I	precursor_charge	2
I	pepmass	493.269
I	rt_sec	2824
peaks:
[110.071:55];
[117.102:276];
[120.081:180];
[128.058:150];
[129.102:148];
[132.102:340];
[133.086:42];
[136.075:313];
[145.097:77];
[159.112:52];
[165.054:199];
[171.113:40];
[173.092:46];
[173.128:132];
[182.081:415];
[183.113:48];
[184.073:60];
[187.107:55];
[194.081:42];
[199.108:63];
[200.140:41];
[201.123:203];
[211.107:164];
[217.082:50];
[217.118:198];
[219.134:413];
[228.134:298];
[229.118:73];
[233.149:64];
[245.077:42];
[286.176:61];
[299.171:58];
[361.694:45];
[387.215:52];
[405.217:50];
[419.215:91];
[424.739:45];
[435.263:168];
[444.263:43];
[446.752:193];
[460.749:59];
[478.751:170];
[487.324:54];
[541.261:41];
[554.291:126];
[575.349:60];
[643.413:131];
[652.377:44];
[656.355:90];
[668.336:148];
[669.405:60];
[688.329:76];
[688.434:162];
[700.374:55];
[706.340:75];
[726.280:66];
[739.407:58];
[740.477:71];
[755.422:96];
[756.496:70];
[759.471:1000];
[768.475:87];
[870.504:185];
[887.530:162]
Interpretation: TPINQNVSL (confidence 99%)
Theoretical neutral mass: 984.5240 Da; Intensity explained: 16%; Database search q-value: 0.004; From protein: Endoplasmic reticulum membrane sensor NFE2L1 (NFE2L1, Q14494); Protein's organism: Homo sapiens; Precursor neutral mass: 984.523 Da; Order not fixed by the main ion series: T1-P2, I3-Q5
Peak labels: y1 (132.102); y2 (219.134); b2 (199.108); b5 (554.291); b6 (668.336); y2-H2O (201.123); a2 (171.113)

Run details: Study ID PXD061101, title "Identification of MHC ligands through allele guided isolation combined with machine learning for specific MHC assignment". The biological source of the sample is Homo sapiens. The study tests how the acetonitrile concentration used to elute MHC class I ligands from C18 cartridges changes which ligands are recovered, including modified peptides and allele-specific ligands. Immunoprecipitated MHC eluates from one cell line lysate were split and eluted with 5%, 20%, 35%, 50% acetonitrile or a sequential mix. The data also support a new MHC class I ligand prediction algorithm. Experimental condition: strain: LP-1; material: cell line MHC class I immunopeptides; extract: 50% acetonitrile C18 elution. Data were acquired on peptides that had not been treated with a protease. Data were collected with HCD fragmentation on Q Exactive.